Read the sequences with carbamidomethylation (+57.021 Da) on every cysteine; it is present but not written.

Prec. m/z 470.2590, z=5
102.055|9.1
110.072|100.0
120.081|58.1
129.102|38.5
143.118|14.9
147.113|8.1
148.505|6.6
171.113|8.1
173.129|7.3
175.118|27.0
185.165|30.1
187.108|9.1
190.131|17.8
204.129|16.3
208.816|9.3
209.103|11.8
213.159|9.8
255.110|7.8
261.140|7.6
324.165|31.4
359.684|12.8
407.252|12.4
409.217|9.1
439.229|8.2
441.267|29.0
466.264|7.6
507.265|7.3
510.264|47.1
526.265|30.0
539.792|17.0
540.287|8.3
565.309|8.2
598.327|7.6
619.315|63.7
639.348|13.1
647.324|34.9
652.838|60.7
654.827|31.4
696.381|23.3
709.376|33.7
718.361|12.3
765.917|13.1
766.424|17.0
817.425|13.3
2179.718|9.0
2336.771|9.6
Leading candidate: RLHEVGRTEPELLVAHAYTR (confidence 99%)
Modifications: none
Theoretical neutral mass: 2346.2557 Da
Organism: Homo sapiens
Assigned peaks:
175.118,y1
439.229,y3
510.264,y4
647.324,y5
324.165,y5++
718.361,y6
359.684,y6++
817.425,y7
409.217,y7++
407.252,b3
204.129,b3++
539.792,b9++
652.838,b11++
709.376,b12++
765.917,b13++
466.264,b8-H2O++
143.118,internal VA-CO
171.113,internal VA
185.165,internal LV-CO
209.103,internal AH
213.159,internal LV
102.055,Imm-E
110.072,Imm-H
766.424,b13++ M+1

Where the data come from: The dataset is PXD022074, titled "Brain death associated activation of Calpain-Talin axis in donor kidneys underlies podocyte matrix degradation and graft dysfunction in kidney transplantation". The sample derives from Homo sapiens. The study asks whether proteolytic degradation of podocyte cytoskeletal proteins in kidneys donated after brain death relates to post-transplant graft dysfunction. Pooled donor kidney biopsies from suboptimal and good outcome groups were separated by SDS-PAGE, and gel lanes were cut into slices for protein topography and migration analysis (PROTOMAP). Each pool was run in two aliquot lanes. Sample conditions: run type: fraction series; material: kidney cortex biopsy, pooled; fraction: gel slice 17. Cleaved with trypsin. Run on Q Exactive HF.